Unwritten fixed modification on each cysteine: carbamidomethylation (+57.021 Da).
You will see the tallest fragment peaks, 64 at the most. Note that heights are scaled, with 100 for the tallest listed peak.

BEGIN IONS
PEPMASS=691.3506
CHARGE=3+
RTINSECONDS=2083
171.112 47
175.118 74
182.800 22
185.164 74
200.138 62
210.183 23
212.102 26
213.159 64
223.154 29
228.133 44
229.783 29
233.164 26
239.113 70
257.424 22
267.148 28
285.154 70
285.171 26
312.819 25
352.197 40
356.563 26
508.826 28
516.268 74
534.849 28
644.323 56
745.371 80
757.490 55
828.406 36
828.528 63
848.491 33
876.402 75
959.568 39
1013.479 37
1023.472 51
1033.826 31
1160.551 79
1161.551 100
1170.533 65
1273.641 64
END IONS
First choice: GINLVTHLFNAM(ox)TQFGHR
Certainty: high
Mods: oxidation on M12
Formula: C92H142N28O25S
Calculated mass: 2071.0422 Da
Error: -5.9 ppm
Share of listed intensity explained: 43%
Cleavages seen: 7 of 17
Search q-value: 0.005
Source protein: Candidate N-acetylglucosamine-6-phosphate deacetylase Carbohydrate esterase family 9 (Fjoh_3974, A5FCT2)
Organism: Flavobacterium johnsoniae
Precursor neutral mass: 2071.030 Da
Stretches of unproven order: G1-I2, L4-L8, F9-M12, F15-H17
Peak annotations:
175.118 → y1
516.268 → y4
644.323 → y5
745.371 → y6
171.112 → b2
285.154 → b3
848.491 → b8
828.406 → y7-CH4SO
1013.479 → y9-CH4SO
1160.551 → y10-CH4SO
1273.641 → y11-CH4SO
352.197 → int(THL)
1161.551 → y10-CH4SO 13C

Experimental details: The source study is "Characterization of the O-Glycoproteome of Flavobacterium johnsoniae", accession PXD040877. The sample was sourced from Flavobacterium johnsoniae UW101. Sample details: strain: UW101; material: soluble fraction; extract: SDS-PAGE gel bands, trypsin digest. Digestion: trypsin. What were the spectra measured on? Orbitrap Fusion Lumos.